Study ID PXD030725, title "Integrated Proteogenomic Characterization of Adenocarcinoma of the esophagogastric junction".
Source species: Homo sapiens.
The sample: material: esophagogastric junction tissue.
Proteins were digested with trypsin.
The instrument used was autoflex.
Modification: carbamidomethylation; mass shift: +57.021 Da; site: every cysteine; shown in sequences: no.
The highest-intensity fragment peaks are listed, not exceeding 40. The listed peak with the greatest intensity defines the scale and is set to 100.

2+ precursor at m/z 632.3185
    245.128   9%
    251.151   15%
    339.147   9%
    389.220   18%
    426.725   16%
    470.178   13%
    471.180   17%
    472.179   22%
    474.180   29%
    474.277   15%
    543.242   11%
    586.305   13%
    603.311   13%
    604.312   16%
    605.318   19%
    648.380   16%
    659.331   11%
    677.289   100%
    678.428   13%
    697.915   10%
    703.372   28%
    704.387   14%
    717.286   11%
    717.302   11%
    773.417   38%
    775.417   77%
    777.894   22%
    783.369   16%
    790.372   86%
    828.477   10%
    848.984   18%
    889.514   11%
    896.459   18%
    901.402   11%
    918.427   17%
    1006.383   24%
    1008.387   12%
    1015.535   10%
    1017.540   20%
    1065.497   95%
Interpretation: VVFQIWDNDK
P(correct): 90%
Calculated mass: 1262.6295 Da; Error: -5.6 ppm; Explained intensity: 39%; Backbone bonds with an ion: 4 of 9; From protein: Dysferlin (DYSF, O75923); Observed mass: 1262.622 Da; Order not fixed by the main ion series: W6-K10
Matched peaks: y5 at 677.289, y5++ at 339.147, y6 at 790.372, y7 at 918.427, y8 at 1065.497, y4-NH3 at 474.180, y7-NH3 at 901.402, internal-FQI at 389.220